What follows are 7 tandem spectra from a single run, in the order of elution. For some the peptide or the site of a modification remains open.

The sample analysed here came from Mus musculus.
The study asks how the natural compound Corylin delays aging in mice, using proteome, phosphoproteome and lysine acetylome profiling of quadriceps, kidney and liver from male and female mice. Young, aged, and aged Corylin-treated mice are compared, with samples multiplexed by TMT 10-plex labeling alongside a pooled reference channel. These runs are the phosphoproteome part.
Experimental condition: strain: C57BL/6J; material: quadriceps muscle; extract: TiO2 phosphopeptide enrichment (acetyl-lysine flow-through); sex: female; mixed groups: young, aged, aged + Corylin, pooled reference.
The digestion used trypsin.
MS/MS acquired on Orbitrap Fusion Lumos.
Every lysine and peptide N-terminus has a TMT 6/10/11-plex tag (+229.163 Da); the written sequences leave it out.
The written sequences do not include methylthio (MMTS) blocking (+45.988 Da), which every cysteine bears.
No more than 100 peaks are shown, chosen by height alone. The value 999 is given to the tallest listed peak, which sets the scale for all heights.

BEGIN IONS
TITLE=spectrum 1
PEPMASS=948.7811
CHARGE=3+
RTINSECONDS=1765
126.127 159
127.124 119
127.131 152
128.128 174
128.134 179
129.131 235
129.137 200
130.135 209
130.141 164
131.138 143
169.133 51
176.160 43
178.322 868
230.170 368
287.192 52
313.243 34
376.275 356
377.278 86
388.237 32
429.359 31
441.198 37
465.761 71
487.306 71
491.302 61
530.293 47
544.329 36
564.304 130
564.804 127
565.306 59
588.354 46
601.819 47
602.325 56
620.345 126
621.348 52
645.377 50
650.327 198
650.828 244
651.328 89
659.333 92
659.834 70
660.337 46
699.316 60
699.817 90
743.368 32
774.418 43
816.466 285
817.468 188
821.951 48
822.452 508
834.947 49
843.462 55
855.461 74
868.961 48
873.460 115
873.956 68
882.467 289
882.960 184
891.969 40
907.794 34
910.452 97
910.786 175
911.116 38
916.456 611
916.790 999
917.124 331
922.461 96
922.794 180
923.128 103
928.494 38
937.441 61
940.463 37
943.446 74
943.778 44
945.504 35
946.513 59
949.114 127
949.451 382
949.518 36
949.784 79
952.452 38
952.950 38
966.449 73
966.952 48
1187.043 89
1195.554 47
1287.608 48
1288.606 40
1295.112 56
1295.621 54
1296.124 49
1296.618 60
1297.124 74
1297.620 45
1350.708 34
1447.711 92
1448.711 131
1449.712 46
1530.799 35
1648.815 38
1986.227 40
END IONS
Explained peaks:
376.275  y1 +K
491.302  y2 +N[Deamidated]
620.345  y3 +E
816.466  y5 +PV
945.504  y6 +E
287.192  b1 +G
388.237  b2 +T
487.306  b3 +V
588.354  b4 +T
645.377  b5 +G
774.418  b6 +E
465.761  b7 2+ +R
601.819  b10 2+ +QSG
659.333  b11 2+ +D
1195.554  y8-H2O
564.304  b9-H2O 2+
650.327  b11-H2O 2+
441.198  internal PVEN[Deamidated]
230.170  intact tag
126.127  reporter
127.124  reporter
127.131  reporter
128.128  reporter
128.134  reporter
129.131  reporter
129.137  reporter
130.135  reporter
130.141  reporter
131.138  reporter
377.278  y1 isotope
564.804  b9-H2O 2+ isotope
565.306  b9-H2O 2+ 2nd isotope
602.325  b10 2+ isotope
621.348  y3 isotope
650.828  b11-H2O 2+ isotope
651.328  b11-H2O 2+ 2nd isotope
659.834  b11 2+ isotope
660.337  b11 2+ 2nd isotope
817.468  y5 isotope
First choice: GTVTGERQSGDGQES[Phospho]TEPVEN[Deamidated]K, probability 80%

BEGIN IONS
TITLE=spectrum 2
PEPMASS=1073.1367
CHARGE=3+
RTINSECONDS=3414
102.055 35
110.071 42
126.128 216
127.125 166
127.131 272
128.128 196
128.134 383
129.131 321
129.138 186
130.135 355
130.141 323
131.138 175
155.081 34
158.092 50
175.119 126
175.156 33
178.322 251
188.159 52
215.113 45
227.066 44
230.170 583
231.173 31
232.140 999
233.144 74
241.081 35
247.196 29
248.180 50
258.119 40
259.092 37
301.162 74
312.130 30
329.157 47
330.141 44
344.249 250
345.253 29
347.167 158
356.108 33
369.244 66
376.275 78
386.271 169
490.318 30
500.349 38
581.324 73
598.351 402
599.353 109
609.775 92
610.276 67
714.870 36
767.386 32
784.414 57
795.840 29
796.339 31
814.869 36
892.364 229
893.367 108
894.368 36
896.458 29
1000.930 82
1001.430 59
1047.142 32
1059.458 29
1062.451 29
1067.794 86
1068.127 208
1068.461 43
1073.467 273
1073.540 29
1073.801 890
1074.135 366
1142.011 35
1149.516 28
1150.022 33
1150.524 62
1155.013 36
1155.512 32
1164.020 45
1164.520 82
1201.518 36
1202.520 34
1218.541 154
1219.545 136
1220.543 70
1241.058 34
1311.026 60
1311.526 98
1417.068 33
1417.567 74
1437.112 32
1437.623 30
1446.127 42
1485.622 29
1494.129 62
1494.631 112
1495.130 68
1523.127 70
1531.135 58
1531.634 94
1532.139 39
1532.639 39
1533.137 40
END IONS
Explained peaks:
175.119  y1 +R
232.140  y2 +G
347.167  y3 +N[Deamidated]
892.364  y8
386.271  b1 +R
598.351  b3 +PD
784.414  b5 +GE
1218.541  b9
609.775  b9 2+
795.840  b12 2+ +ENE
158.092  y1-NH3
215.113  y2-NH3
329.157  y3-H2O
330.141  y3-NH3
581.324  b3-NH3
767.386  b5-NH3
1201.518  b9-NH3
1155.013  b16-NH3 2+
155.081  internal PG
102.055  imm E
230.170  intact tag
126.128  reporter
127.125  reporter
127.131  reporter
128.128  reporter
128.134  reporter
129.131  reporter
129.138  reporter
130.135  reporter
130.141  reporter
131.138  reporter
231.173  intact tag isotope
233.144  y2 isotope
599.353  b3 isotope
610.276  b9 2+ isotope
796.339  b12 2+ isotope
893.367  y8 isotope
894.368  y8 2nd isotope
1155.512  b16-NH3 2+ isotope
1202.520  b9-NH3 isotope
1219.545  b9 isotope
1220.543  b9 2nd isotope
First choice: RPDGEGCIDENECQTKPGICEN[Deamidated]GR, probability 99%
Modified residues: deamidation on N22 | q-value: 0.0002 | Source protein: Fibrillin-1 (Fbn1, Q61554) | Protein's organism: Mus musculus

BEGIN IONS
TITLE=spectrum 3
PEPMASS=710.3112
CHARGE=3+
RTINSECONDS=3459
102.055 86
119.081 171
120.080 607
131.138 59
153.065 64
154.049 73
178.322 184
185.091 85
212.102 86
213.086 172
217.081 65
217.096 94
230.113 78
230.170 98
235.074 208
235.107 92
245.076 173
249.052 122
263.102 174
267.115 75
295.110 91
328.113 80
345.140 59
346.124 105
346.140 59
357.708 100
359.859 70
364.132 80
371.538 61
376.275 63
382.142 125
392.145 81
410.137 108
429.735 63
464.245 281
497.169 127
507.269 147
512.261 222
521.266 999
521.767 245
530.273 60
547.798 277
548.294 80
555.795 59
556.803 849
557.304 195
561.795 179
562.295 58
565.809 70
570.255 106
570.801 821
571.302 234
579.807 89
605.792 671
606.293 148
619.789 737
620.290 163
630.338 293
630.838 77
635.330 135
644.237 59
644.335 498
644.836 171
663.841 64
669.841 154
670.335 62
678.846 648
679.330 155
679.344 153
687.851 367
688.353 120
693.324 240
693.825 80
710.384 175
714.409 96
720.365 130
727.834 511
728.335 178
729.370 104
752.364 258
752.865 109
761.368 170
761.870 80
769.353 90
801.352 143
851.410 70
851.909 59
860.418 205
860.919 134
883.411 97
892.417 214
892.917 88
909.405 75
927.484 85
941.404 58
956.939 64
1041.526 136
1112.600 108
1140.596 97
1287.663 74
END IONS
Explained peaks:
714.409  b5
357.708  b5 2+
429.735  b7 2+ +GS
570.255  b9 2+ +S[Phospho]N
619.789  b10 2+ +V
693.324  b11 2+ +F
941.404  b15 2+
102.055  y1-H2O
230.113  y2-H2O
345.140  y3-H2O
346.124  y3-NH3
927.484  b8-H3PO4
464.245  b8-H3PO4 2+
1041.526  b9-H3PO4
521.266  b9-H3PO4 2+
1140.596  b10-H3PO4
570.801  b10-H3PO4 2+
1287.663  b11-H3PO4
644.335  b11-H3PO4 2+
687.851  b12-H3PO4 2+
727.834  b12-H2O 2+
761.368  b13-H3PO4 2+
801.352  b13-H2O 2+
892.417  b15-H3PO4 2+
217.096  internal FS-H2O
235.074  internal SM[Oxidation]
235.107  internal FS
263.102  internal FD
267.115  internal M[Oxidation]F-CO
295.110  internal M[Oxidation]F
364.132  internal FSM[Oxidation]-H2O
382.142  internal FSM[Oxidation]
410.137  internal M[Oxidation]FD
497.169  internal SM[Oxidation]FD
120.080  imm F
230.170  intact tag
131.138  reporter
521.767  b9-H3PO4 2+ isotope
571.302  b10-H3PO4 2+ isotope
620.290  b10 2+ isotope
644.836  b11-H3PO4 2+ isotope
688.353  b12-H3PO4 2+ isotope
693.825  b11 2+ isotope
728.335  b12-H2O 2+ isotope
761.870  b13-H3PO4 2+ isotope
892.917  b15-H3PO4 2+ isotope
First choice: RAGAEGSS[Phospho]NVFSM[Oxidation]FDQT, probability 85% / RAGAEGS[Phospho]SNVFSM[Oxidation]FDQT, probability 15%
Modified residues: phosphorylation on S8 and oxidation on M13 | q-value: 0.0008 | Source protein: Myosin regulatory light chain 11 (Myl11, P97457) | Protein's organism: Mus musculus

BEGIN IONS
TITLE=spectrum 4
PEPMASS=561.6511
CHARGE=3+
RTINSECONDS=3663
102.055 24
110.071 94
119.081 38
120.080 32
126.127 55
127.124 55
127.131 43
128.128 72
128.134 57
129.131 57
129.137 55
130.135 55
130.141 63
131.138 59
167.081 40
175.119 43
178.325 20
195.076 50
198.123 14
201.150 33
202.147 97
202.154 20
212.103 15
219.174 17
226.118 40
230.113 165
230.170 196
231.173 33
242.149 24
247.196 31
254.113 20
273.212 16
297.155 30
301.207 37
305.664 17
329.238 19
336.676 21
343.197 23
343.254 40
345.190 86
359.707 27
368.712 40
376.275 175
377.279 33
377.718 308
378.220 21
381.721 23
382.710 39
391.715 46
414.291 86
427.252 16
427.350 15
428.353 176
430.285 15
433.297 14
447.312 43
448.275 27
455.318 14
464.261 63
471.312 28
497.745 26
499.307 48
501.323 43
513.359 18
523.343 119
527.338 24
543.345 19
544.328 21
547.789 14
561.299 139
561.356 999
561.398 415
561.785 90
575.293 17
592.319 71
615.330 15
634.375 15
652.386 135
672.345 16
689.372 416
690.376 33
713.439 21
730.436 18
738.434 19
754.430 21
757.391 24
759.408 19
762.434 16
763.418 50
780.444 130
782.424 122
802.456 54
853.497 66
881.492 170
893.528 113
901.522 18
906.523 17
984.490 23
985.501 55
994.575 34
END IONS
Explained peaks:
175.119  y1 +R
464.261  y4 +AFA
592.319  y5 +Q
689.372  y6 +P
345.190  y6 2+
802.456  y7 +L
901.522  y8 +V
343.254  b1 +L
414.291  b2 +A
501.323  b3 +S
782.424  b6 +N[Ammonia-loss]SP
881.492  b7 +V
994.575  b8 +L
575.293  y5-NH3
672.345  y6-NH3
336.676  y6-NH3 2+
754.430  a6
853.497  a7
297.155  internal PQA
120.080  imm F
230.170  intact tag
126.127  reporter
127.124  reporter
127.131  reporter
128.128  reporter
128.134  reporter
129.131  reporter
129.137  reporter
130.135  reporter
130.141  reporter
131.138  reporter
231.173  intact tag isotope
690.376  y6 isotope
First choice: LASN[Ammonia-loss]SPVLPQAFAR, probability 70%

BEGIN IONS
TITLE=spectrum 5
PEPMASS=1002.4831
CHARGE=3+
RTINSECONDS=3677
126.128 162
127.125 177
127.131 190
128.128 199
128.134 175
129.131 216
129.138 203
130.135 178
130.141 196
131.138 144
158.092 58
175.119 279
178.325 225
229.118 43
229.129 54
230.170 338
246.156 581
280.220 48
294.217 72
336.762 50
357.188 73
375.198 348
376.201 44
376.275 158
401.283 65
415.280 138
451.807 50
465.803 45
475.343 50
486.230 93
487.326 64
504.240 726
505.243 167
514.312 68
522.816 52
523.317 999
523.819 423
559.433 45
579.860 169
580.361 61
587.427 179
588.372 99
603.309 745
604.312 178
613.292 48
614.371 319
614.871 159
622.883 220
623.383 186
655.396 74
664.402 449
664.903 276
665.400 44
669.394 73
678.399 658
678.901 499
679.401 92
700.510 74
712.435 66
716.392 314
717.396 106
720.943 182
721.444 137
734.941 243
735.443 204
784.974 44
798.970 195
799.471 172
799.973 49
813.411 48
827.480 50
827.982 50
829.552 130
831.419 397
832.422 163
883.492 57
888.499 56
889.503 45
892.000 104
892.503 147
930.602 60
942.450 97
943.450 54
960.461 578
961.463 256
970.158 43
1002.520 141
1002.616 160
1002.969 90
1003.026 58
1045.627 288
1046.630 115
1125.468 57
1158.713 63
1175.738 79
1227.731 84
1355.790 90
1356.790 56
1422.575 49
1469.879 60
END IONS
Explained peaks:
175.119  y1 +R
246.156  y2 +A
587.427  b1 +K
294.217  b1 2+
700.510  b2 +L
829.552  b3 +E
415.280  b3 2+
930.602  b4 +T
465.803  b4 2+
1045.627  b5 +D
523.317  b5 2+
1158.713  b6 +L
579.860  b6 2+
158.092  y1-NH3
229.129  y2-NH3
514.312  b5-H2O 2+
559.433  a1
230.170  intact tag
126.128  reporter
127.125  reporter
127.131  reporter
128.128  reporter
128.134  reporter
129.131  reporter
129.138  reporter
130.135  reporter
130.141  reporter
131.138  reporter
523.819  b5 2+ isotope
580.361  b6 2+ isotope
1046.630  b5 isotope
First choice: KLETDLTQLQS[Phospho]EVEDACRDAR isolated at M+1, probability 50% / KLETDLT[Phospho]QLQSEVEDACRDAR isolated at M+1, probability 15% / KLETDLT[Phospho]QLQ[Deamidated]SEVEDACRDAR, probability 5%

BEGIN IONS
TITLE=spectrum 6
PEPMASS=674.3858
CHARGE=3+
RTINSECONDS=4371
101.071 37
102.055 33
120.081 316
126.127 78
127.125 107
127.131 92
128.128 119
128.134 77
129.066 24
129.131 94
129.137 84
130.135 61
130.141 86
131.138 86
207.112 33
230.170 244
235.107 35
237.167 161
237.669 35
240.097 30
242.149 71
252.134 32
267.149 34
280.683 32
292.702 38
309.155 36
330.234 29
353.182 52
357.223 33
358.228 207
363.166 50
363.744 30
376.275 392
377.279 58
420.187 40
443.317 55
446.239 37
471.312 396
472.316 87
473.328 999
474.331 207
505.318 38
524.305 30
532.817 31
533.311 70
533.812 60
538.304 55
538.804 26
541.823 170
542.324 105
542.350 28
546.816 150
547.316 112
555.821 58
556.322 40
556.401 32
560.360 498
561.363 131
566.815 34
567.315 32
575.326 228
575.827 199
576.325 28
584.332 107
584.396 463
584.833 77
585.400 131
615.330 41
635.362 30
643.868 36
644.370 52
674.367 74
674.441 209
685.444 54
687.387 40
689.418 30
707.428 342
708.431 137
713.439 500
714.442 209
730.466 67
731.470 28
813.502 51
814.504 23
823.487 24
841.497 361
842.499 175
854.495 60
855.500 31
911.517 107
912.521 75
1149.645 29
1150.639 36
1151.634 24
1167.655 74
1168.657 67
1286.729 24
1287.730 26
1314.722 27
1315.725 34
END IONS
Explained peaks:
376.275  y1 +K
473.328  y2 +P
237.167  y2 2+
560.360  y3 +S
280.683  y3 2+
707.428  y4 +F
854.495  y5 +F
911.517  y6 +G
358.228  b1 +Q
471.312  b2 +I
584.396  b3 +I
713.439  b4 +E
841.497  b5 +Q
1167.655  b9
1314.722  b10 +F
542.350  y3-H2O
689.418  y4-H2O
823.487  b5-H2O
1149.645  b9-H2O
1150.639  b9-NH3
330.234  a1
443.317  a2
556.401  a3
685.444  a4
813.502  a5
1286.729  a10
207.112  internal FS-CO
235.107  internal FS
242.149  internal QL
101.071  imm Q
102.055  imm E
120.081  imm F
230.170  intact tag
126.127  reporter
127.125  reporter
127.131  reporter
128.128  reporter
128.134  reporter
129.131  reporter
129.137  reporter
130.135  reporter
130.141  reporter
131.138  reporter
237.669  y2 2+ isotope
377.279  y1 isotope
472.316  b2 isotope
474.331  y2 isotope
561.363  y3 isotope
585.400  b3 isotope
708.431  y4 isotope
714.442  b4 isotope
814.504  a5 isotope
842.499  b5 isotope
855.500  y5 isotope
912.521  y6 isotope
1151.634  b9-NH3 isotope
1168.657  b9 isotope
1287.730  a10 isotope
1315.725  b10 isotope
First choice: QIIEQLS[Dehydrated]SGFFSPK, probability 45% / QIIEQLSS[Dehydrated]GFFSPK, probability 45%

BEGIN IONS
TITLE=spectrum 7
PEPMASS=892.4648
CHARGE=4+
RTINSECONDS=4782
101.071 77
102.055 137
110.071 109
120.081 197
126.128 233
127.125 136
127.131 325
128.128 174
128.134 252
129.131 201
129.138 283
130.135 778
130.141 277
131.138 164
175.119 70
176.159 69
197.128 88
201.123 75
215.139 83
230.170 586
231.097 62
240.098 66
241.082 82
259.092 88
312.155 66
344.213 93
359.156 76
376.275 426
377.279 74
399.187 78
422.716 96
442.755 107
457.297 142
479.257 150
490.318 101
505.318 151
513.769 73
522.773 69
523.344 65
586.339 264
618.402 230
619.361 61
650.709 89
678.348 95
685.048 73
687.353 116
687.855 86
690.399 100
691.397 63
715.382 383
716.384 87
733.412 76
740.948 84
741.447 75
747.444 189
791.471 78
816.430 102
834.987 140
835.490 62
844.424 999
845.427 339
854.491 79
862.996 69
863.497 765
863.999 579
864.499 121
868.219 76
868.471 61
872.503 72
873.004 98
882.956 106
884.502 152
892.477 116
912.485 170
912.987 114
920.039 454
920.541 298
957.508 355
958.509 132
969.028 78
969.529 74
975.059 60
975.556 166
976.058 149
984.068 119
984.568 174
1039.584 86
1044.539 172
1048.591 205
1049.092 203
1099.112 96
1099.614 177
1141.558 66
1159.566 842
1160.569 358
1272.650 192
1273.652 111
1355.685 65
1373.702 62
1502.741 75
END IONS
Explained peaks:
376.275  y1 +K
505.318  y2 +E
618.402  y3 +L
747.444  y4 +E
884.502  y5 +H
442.755  y5 2+
912.485  y12 2+
969.028  y13 2+ +L
344.213  b1 +N
457.297  b2 +L
586.339  b3 +Q[Deamidated]
715.382  b4 +E
844.424  b5 +E
957.508  b6 +I
1044.539  b7 +S
1159.566  b8 +D
1272.650  b9 +L
1373.702  b10 +T
1502.741  b11 +E
740.948  y9-H2O 2+
791.471  y10-H2O 2+
834.987  y11-H3PO4 2+
863.497  y12-H3PO4 2+
920.039  y13-H3PO4 2+
984.068  y14-H3PO4 2+
1048.591  y15-H3PO4 2+
1099.112  y16-H3PO4 2+
1141.558  b8-H2O
1355.685  b10-H2O
816.430  a5
197.128  internal LT-H2O
201.123  internal IS
215.139  internal LT
231.097  internal TE
241.082  internal Q[Deamidated]E-H2O
259.092  internal Q[Deamidated]E
359.156  internal TEQ
101.071  imm Q
102.055  imm E
110.071  imm H
230.170  intact tag
126.128  reporter
127.125  reporter
127.131  reporter
128.128  reporter
128.134  reporter
129.131  reporter
129.138  reporter
130.135  reporter
130.141  reporter
131.138  reporter
377.279  y1 isotope
716.384  b4 isotope
741.447  y9-H2O 2+ isotope
835.490  y11-H3PO4 2+ isotope
845.427  b5 isotope
863.999  y12-H3PO4 2+ isotope
864.499  y12-H3PO4 2+ 2nd isotope
912.987  y12 2+ isotope
920.541  y13-H3PO4 2+ isotope
958.509  b6 isotope
969.529  y13 2+ isotope
984.568  y14-H3PO4 2+ isotope
1049.092  y15-H3PO4 2+ isotope
1099.614  y16-H3PO4 2+ isotope
1160.569  b8 isotope
1273.652  b9 isotope
First choice: NLQ[Deamidated]EEISDLTEQLGS[Phospho]TGKSIHELEK, probability 90%
Modified residues: deamidation on Q3 and phosphorylation on S15 | Source protein: Myosin-7 (Myh7, Q91Z83) | Protein's organism: Mus musculus